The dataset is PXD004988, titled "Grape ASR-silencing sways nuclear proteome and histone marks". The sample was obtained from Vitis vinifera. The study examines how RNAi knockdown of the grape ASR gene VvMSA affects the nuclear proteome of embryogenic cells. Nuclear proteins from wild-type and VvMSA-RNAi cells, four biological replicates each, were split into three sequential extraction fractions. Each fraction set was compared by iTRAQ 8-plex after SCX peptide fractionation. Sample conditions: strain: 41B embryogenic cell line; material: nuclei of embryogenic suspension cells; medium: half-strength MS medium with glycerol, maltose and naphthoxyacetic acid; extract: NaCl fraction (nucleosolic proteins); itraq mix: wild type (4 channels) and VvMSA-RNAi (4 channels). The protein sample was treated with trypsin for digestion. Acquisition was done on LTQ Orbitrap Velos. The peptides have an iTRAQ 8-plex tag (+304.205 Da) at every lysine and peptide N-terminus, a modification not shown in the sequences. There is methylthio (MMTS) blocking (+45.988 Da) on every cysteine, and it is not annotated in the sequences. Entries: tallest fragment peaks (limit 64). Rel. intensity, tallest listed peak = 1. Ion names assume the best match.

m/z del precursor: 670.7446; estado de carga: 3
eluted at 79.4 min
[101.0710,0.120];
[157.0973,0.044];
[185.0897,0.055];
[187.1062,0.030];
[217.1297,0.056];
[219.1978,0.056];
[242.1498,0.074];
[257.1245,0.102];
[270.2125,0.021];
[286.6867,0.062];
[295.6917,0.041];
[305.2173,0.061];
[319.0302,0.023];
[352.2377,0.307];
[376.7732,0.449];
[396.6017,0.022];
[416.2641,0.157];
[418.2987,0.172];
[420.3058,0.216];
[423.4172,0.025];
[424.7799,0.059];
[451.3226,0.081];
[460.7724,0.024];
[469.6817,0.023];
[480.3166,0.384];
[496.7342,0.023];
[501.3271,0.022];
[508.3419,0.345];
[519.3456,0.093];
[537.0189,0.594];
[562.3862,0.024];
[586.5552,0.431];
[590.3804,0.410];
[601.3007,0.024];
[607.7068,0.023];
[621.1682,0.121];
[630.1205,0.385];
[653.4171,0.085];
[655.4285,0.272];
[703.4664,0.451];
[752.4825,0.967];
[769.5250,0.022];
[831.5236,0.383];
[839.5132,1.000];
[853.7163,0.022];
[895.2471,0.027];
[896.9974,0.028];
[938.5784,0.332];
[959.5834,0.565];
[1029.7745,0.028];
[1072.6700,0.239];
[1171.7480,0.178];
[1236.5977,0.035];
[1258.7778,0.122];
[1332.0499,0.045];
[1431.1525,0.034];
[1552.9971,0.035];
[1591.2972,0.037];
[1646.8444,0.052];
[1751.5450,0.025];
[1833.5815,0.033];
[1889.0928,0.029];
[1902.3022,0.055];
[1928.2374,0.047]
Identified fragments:
101.0710	Imm-Q
157.0973	SP-CO internal
185.0897	SP internal
187.1062	VS internal
242.1498	LQ internal
257.1245	QQ internal
305.2173	tag ion
418.2987	b_1
451.3226	y_1
460.7724	y_6-H2O²⁺
501.3271	b_2-H2O
508.3419	y_2
519.3456	b_2
562.3862	a_3
590.3804	b_3
655.4285	y_3
703.4664	b_4
752.4825	y_4
831.5236	b_5
839.5132	y_5
938.5784	y_6
959.5834	b_6
1072.6700	b_7
1171.7480	b_8
1258.7778	b_9
Possible sequences:
#1 ITALQQIVSPFGK, 0.50
#2 ITALQQLVSPFGK, 0.50
Leucine and isoleucine cannot be told apart here.
Measured neutral mass: 2009.212 Da